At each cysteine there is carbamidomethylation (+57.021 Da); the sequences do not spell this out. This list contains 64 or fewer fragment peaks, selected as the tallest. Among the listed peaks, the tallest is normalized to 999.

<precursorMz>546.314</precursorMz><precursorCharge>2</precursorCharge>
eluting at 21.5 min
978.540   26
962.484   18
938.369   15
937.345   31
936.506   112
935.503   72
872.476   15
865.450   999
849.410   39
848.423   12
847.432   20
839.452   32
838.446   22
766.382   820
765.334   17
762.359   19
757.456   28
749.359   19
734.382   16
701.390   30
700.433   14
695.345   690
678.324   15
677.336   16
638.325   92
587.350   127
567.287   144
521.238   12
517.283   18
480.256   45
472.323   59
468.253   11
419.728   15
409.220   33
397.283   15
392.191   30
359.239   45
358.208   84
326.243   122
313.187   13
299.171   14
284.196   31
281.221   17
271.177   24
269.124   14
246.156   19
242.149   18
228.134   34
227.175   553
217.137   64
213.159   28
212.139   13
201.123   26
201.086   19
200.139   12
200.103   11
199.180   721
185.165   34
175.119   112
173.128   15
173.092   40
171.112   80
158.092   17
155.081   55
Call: LIVAGASAYAR (high, 99%)
Mods: none
Formula: C49H82N14O14
Matched intensity: 80%
Cleavages seen: 10 of 10
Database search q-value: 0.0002
Observed mass: 1090.613 Da
Order not shown by the fragments: none
Peak identities: 158.092 = y1-NH3 | 171.112 = int(VA) | 175.119 = y1 | 185.165 = int(IV-CO) | 199.180 = a2 | 200.103 = int(AGA) | 213.159 = int(IV) | 227.175 = b2 | 228.134 = int(VAG) | 246.156 = y2 | 284.196 = int(IVA) | 299.171 = int(VAGA) | 326.243 = b3 | 392.191 = y3-NH3 | 397.283 = b4 | 409.220 = y3 | 480.256 = y4 | 567.287 = y5 | 638.325 = y6 | 677.336 = y7-H2O | 678.324 = y7-NH3 | 695.345 = y7 | 749.359 = y8-NH3 | 766.382 = y8 | 848.423 = y9-NH3 | 865.450 = y9 | 978.540 = y10

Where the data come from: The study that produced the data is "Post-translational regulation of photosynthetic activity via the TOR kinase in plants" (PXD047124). Sample origin: Nicotiana benthamiana. Digestion was done with trypsin. For these measurements the instrument was Q Exactive and fragmentation was done by HCD.